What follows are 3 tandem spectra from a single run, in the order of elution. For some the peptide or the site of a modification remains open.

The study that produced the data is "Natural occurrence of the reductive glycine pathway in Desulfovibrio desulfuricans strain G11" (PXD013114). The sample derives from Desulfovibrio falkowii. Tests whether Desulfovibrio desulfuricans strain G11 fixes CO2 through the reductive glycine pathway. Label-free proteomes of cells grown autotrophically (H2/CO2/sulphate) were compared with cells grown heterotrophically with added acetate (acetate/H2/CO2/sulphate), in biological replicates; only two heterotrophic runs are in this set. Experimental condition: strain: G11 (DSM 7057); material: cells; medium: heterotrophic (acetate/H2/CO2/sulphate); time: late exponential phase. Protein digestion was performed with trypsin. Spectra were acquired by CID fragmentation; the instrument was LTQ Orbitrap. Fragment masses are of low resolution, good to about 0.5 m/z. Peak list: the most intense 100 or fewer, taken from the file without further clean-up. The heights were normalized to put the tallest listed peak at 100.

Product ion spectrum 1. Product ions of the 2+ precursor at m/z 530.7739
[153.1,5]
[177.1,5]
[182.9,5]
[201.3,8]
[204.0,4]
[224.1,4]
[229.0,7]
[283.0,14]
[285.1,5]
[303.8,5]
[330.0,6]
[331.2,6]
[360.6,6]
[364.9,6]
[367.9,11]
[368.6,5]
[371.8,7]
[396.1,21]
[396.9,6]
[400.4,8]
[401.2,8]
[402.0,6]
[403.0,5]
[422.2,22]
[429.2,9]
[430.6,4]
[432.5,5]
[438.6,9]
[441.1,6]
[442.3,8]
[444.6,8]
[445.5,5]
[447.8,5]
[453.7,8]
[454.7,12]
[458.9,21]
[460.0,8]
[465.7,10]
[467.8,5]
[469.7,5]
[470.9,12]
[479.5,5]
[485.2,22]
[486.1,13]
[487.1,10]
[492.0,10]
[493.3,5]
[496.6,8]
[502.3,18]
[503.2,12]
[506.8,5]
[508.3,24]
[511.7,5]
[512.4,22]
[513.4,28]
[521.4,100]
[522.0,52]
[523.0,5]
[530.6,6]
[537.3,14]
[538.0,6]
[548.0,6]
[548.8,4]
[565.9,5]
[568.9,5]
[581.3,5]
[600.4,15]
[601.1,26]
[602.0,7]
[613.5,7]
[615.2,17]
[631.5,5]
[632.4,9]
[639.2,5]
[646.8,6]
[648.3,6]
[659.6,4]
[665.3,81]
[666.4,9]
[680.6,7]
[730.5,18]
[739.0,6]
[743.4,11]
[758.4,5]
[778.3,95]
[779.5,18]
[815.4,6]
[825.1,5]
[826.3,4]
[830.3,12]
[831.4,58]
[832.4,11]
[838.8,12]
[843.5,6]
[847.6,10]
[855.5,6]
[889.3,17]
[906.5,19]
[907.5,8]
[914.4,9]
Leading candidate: GPQIQDGFAK
Probability: 99%
Chemical formula: C47H73N13O15
Precursor error: -1.6 ppm
Residues the ladder does not order: G7-F8
Peak identities: 283.0 (b3), 396.1 (b4), 396.9 (b4 isotope), 422.2 (y4), 502.3 (y9++), 521.4 (parent-H2O++), 537.3 (y5), 639.2 (b6), 665.3 (y6), 666.4 (y6 isotope), 778.3 (y7), 843.5 (b8), 889.3 (y8-NH3), 906.5 (y8), 907.5 (y8 isotope), 914.4 (b9)

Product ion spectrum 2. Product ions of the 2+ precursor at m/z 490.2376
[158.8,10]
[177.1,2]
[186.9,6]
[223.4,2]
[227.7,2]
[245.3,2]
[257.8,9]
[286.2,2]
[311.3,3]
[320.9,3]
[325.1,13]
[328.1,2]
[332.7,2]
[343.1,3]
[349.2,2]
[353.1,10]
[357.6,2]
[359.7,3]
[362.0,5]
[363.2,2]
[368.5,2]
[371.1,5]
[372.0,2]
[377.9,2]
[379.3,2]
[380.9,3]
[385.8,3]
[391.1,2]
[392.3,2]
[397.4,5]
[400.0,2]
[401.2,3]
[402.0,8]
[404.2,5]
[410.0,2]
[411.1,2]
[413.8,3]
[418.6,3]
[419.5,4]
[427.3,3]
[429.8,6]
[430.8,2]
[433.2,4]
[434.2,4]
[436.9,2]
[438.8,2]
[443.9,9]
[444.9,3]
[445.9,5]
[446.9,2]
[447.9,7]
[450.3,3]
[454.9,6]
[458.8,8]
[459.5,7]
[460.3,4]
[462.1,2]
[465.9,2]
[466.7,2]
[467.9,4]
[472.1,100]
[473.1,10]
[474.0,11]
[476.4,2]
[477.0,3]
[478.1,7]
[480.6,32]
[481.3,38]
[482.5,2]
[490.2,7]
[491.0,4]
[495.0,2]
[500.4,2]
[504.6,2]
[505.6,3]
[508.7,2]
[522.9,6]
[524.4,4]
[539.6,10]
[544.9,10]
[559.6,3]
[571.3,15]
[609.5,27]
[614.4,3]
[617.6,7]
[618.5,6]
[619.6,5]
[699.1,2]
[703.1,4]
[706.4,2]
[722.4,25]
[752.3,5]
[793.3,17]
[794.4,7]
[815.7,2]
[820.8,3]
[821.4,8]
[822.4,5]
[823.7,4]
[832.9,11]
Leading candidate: ADALEGFEK
Probability: 65%
Peak identities: 353.1 (b4-H2O), 371.1 (b4), 481.3 (parent-H2O++), 609.5 (y5), 722.4 (y6), 793.3 (y7), 794.4 (y7 isotope)

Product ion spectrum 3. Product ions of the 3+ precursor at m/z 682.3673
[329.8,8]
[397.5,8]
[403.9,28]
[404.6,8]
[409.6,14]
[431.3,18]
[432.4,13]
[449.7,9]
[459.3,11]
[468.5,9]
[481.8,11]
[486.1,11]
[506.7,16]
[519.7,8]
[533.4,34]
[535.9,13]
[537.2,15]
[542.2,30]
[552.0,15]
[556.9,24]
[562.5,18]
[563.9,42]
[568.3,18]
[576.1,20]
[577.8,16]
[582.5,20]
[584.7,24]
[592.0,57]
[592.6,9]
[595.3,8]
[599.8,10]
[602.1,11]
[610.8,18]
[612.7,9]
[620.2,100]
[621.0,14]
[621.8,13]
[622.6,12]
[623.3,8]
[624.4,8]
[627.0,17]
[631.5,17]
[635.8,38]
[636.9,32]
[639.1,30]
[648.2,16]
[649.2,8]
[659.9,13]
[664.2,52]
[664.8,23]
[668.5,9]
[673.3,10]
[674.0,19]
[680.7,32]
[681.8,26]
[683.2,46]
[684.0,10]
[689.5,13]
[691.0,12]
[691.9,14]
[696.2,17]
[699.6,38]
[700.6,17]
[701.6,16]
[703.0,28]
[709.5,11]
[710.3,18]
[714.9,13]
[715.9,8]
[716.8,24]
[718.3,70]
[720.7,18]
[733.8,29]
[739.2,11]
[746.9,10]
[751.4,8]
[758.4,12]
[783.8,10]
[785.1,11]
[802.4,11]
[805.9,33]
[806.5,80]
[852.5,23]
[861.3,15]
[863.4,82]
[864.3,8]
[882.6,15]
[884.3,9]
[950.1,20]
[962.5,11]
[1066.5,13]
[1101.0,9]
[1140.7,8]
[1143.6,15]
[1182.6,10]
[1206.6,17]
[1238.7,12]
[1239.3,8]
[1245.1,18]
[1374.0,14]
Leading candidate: EVISTDKAPAAVGPYSQAIK
Probability: 98%
Chemical formula: C91H149N23O30
Precursor error: -2.0 ppm
Residues the ladder does not order: E1-I3, S4-T5, D6-A10, Y15-S16, Q17-K20
Peak identities: 403.9 (y7++), 459.3 (y4), 506.7 (b10++), 533.4 (b11-H2O++), 592.0 (b12++), 620.2 (b13++), 709.5 (y6), 758.4 (y15++), 806.5 (y7), 852.5 (y17++), 863.4 (y8), 864.3 (y8 isotope), 962.5 (y9), 1182.6 (b12)